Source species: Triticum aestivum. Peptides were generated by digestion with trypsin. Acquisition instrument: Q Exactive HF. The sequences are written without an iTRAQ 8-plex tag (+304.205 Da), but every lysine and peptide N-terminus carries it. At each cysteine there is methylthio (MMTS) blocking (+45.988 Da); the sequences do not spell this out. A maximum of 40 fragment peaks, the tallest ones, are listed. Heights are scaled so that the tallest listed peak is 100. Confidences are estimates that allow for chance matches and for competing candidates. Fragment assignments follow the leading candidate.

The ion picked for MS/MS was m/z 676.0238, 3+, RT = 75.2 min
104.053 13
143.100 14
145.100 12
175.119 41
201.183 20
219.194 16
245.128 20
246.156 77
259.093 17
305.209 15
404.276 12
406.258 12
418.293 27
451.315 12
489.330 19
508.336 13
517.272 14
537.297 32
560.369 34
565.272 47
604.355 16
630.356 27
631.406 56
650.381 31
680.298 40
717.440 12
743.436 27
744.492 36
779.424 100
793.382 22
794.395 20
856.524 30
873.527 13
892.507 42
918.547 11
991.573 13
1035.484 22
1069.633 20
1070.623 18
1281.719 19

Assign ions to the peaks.
175.119 y1 | 246.156 y2 | 565.272 y5 | 680.298 y6 | 793.382 y7 | 1035.484 y9 | 406.258 b1 | 537.297 b2 | 650.381 b3 | 779.424 b4 | 892.507 b5 | 991.573 b6 | 104.053 Imm-M | 305.209 whole tag

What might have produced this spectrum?
TMLEIVNQLDGFDAR
Match probability: 0.99
Likely co-fragmented peptide: LAAALPDGGVLLLENVR (3+), giving 489.330 b2 | 517.272 y4 | 560.369 b3 | 630.356 y5 | 631.406 b4 | 743.436 y6 | 744.492 b5 | 856.524 y7 | 1069.633 y10 | 1281.719 y12